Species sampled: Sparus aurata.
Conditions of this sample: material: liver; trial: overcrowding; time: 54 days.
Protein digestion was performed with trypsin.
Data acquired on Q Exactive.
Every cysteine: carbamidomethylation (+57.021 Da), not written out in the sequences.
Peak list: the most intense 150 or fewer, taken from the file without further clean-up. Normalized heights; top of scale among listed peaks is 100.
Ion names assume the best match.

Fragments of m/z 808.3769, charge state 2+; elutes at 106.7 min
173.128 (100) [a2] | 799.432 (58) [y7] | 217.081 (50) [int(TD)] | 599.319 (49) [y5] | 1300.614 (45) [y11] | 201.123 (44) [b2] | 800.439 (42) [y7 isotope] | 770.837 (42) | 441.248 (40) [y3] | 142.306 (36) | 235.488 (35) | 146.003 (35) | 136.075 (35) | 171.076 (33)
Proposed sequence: VTDEENESLSAFFK
ID confidence: 90%
Modified residues: none; Mass error: -1.3 ppm; Explained intensity: 66%; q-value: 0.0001; Source protein: Glucose-6-phosphate 1-dehydrogenase (G6PD, A0A671XWC8)